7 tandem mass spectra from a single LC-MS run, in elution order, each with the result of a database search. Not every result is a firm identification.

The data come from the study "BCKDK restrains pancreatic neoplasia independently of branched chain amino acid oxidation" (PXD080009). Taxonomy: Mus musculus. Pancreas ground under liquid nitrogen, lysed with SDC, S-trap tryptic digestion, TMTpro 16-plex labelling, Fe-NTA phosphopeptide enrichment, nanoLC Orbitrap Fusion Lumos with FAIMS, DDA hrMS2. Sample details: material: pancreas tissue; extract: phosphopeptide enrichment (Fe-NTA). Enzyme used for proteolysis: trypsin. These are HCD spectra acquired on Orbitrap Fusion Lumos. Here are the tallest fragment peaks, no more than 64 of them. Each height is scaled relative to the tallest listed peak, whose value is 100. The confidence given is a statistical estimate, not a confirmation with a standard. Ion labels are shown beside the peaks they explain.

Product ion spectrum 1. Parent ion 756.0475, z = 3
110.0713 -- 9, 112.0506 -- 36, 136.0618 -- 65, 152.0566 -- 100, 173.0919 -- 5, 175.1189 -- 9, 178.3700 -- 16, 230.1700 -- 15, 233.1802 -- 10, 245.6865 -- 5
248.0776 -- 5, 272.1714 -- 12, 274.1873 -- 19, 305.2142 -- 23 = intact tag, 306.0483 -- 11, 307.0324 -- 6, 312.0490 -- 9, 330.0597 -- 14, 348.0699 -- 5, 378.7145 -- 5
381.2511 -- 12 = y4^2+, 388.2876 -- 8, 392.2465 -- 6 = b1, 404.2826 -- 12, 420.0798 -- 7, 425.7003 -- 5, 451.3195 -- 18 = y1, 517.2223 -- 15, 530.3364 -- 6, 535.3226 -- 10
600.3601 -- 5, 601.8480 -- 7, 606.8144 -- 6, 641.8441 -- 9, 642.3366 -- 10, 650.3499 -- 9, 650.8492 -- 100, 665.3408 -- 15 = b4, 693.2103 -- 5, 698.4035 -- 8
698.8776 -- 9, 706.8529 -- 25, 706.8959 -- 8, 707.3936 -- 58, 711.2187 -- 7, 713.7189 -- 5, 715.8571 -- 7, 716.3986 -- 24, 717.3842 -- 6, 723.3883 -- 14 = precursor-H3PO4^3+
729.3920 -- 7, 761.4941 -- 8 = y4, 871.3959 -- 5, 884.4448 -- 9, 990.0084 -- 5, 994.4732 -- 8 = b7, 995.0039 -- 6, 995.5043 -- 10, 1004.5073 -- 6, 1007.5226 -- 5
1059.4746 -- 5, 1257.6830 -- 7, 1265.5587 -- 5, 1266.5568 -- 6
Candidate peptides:
1. (tmtpro)-STGDSQNLGSSS(ph)PGRK(tmtpro) (0.60)
2. (tmtpro)-STGDSQNLGS(ph)SSPGRK(tmtpro) (0.15)
3. (tmtpro)-STGDSQNLGSS(ph)SPGRK(tmtpro) (0.10)
The fragments leave the site open.
Protein's organism: Mus musculus
Measured neutral mass: 2265.121 Da

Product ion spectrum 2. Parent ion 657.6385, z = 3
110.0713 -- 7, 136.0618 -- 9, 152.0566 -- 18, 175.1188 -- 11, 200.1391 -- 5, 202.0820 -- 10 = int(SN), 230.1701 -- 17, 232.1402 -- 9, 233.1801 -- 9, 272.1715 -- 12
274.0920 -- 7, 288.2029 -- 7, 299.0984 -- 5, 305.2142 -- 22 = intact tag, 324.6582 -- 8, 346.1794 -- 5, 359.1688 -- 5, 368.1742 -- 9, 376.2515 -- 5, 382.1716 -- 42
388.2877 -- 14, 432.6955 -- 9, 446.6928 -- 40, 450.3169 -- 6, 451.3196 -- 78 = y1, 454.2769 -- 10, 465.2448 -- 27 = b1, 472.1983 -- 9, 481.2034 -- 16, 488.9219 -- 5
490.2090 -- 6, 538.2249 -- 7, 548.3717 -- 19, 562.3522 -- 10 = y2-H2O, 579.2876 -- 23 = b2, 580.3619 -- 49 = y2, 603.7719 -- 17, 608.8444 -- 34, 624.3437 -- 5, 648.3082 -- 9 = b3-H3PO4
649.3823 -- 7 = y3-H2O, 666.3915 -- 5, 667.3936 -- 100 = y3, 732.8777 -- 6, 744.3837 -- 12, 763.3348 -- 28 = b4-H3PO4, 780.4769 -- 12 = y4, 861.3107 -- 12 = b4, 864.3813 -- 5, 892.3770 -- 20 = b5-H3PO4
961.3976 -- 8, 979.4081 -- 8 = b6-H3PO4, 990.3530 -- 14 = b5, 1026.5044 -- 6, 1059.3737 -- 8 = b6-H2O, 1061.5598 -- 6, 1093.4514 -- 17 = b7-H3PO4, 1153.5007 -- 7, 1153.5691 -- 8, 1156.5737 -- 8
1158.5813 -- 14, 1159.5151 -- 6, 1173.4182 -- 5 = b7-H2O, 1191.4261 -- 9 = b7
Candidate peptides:
1. (tmtpro)-C(cam)NS(ph)DESNLSEK(tmtpro) (0.99)
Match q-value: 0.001
Protein's organism: Mus musculus
Measured neutral mass: 1969.894 Da

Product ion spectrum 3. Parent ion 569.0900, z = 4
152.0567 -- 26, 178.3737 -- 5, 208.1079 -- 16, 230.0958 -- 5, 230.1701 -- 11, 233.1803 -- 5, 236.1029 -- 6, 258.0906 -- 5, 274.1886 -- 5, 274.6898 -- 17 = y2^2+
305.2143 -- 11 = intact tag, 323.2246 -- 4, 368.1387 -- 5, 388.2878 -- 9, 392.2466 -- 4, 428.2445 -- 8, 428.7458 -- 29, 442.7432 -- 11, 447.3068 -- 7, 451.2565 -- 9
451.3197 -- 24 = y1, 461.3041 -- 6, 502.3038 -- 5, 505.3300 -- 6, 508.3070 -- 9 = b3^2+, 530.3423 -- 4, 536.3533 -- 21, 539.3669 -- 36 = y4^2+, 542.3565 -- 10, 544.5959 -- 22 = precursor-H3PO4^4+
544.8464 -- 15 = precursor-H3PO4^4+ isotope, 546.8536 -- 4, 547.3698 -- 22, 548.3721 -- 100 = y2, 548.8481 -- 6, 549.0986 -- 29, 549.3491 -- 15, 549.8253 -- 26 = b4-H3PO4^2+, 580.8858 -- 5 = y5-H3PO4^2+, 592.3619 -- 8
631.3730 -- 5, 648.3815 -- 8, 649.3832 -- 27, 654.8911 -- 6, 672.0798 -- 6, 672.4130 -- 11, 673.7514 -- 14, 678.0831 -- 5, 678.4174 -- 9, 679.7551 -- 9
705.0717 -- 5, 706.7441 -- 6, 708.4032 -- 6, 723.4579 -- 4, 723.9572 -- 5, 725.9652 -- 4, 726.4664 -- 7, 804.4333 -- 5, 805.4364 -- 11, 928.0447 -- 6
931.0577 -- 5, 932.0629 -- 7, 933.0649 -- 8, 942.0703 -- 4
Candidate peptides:
1. (tmtpro)-K(tmtpro)YDT(ph)PK(tmtpro)PK(tmtpro) (0.98)
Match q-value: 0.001
Protein's organism: Mus musculus
Measured neutral mass: 2272.331 Da

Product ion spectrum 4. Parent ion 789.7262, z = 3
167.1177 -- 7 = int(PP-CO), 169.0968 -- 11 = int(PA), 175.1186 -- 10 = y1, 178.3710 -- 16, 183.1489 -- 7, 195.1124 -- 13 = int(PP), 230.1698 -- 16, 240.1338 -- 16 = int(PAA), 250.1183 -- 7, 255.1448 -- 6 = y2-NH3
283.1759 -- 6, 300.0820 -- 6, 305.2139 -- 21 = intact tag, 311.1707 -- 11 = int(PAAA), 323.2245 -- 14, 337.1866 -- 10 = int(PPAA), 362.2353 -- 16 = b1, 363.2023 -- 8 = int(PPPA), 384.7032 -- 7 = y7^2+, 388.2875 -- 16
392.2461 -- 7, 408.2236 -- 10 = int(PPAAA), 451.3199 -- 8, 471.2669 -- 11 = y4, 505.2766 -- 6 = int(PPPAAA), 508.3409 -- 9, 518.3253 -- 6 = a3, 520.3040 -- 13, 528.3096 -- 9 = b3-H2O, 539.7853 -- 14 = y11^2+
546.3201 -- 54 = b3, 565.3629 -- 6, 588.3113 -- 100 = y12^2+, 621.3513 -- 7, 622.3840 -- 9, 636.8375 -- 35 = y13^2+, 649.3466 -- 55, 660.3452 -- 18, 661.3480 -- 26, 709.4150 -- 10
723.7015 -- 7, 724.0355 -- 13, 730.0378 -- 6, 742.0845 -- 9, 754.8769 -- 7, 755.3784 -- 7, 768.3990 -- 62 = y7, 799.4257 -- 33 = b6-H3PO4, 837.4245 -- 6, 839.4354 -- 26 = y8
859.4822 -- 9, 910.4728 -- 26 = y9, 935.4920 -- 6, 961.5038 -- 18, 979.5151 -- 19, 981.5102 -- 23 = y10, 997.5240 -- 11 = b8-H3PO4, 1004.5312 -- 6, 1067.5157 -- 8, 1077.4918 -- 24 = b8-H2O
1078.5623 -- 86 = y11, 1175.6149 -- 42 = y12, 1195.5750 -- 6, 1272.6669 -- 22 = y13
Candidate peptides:
1. (tmtpro)-GPSPSS(ph)PTPPPAAAPAEQAPR (0.60)
2. (tmtpro)-GPSPS(ph)SPTPPPAAAPAEQAPR (0.35)
The fragments leave the site open.
Protein's organism: Mus musculus
Measured neutral mass: 2366.157 Da

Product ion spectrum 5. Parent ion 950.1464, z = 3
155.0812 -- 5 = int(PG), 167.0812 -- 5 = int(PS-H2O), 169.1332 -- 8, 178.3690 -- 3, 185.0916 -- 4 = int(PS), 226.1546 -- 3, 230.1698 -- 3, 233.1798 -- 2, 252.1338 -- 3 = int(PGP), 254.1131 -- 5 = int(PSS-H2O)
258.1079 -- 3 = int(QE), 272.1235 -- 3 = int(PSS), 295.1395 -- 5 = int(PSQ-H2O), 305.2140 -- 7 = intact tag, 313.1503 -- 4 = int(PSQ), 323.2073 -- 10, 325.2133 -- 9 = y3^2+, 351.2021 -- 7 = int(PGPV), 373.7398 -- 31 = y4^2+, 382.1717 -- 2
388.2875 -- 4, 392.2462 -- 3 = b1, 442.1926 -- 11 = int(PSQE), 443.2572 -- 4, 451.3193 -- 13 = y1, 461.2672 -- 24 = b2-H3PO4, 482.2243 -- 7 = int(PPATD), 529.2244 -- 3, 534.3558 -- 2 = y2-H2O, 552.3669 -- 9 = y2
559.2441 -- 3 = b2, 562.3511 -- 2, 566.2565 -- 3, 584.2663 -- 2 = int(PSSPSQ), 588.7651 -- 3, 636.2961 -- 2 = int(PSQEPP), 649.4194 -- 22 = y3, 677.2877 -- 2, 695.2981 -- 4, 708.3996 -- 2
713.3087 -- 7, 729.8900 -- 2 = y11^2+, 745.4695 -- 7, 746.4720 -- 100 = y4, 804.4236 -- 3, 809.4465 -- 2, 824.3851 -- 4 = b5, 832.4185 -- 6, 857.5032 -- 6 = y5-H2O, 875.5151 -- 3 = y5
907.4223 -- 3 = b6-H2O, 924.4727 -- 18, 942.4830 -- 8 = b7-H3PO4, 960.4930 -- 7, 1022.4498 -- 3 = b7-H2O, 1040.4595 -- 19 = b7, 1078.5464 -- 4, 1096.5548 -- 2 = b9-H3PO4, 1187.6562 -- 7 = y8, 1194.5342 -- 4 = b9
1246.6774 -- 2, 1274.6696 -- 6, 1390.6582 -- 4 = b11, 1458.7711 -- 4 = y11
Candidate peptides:
1. (tmtpro)-SS(ph)PPATDPGPVPSSPSQEPPTK(tmtpro) (0.99)
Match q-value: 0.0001
Protein's organism: Mus musculus
Measured neutral mass: 2847.417 Da

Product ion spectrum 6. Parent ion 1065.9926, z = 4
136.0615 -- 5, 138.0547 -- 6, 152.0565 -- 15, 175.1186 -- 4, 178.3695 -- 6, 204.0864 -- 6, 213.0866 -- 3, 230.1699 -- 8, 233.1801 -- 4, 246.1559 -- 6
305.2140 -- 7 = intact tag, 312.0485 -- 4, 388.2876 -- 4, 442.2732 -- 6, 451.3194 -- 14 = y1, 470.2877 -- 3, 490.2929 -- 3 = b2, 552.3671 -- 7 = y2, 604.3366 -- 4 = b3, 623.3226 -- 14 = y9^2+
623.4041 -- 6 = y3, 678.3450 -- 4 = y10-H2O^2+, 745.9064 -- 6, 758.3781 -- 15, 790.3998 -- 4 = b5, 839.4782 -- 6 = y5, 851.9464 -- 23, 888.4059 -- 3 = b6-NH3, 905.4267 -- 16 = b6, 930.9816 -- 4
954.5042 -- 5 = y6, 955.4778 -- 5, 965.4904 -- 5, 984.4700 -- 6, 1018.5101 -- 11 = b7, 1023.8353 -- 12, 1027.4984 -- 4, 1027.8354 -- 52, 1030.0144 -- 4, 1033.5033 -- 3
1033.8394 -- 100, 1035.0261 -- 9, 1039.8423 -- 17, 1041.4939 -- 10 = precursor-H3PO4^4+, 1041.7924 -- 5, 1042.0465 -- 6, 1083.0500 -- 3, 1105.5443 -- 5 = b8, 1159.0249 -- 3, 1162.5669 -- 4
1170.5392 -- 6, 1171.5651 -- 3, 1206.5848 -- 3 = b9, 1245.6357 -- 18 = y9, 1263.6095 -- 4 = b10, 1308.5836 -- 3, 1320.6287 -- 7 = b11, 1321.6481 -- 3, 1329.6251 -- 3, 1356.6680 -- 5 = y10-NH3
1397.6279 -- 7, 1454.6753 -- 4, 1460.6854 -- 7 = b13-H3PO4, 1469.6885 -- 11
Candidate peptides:
1. (tmtpro)-GQNGEDLSTGGAS(ph)PSAEGEPM(ox)SESLVQPGHDSEATK(tmtpro) (0.70)
2. (tmtpro)-GQNGEDLSTGGASPS(ph)AEGEPM(ox)SESLVQPGHDSEATK(tmtpro) (0.05)
3. (tmtpro)-GQNGEDLSTGGASPSAEGEPM(ox)S(ph)ESLVQPGHDSEATK(tmtpro) (0.05)
4. (tmtpro)-GQNGEDLSTGGASPSAEGEPM(ox)SES(ph)LVQPGHDSEATK(tmtpro) (0.05)
The fragments leave the site open.
Protein's organism: Mus musculus
Measured neutral mass: 4259.941 Da

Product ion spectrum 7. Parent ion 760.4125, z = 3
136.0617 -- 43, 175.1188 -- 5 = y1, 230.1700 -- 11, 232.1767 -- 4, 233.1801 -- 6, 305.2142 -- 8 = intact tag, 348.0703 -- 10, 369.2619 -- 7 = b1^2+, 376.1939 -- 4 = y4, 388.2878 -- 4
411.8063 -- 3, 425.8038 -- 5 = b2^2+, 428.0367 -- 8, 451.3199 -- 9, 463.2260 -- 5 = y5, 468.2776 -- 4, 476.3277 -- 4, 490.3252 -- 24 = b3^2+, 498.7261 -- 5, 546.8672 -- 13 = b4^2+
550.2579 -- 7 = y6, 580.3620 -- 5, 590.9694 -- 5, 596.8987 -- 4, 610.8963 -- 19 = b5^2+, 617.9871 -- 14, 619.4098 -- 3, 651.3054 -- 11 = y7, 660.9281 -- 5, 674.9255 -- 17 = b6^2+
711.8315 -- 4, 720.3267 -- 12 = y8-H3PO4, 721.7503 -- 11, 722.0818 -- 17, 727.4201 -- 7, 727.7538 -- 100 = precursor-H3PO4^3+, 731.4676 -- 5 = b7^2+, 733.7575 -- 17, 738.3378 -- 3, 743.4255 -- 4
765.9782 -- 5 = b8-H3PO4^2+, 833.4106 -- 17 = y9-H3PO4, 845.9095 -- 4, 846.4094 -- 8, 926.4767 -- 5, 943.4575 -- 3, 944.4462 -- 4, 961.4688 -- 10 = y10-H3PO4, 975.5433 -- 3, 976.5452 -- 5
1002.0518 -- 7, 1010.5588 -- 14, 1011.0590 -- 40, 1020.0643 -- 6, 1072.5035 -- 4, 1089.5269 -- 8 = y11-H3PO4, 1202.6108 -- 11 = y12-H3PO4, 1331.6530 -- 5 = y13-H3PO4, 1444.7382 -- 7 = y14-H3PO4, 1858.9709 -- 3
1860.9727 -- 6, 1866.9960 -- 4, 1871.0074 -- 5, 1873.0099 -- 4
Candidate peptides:
1. (tmtpro)-K(tmtpro)LELQQLS(ph)TSSSGGR (0.99)
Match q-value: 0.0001
Protein's organism: Mus musculus
Measured neutral mass: 2278.216 Da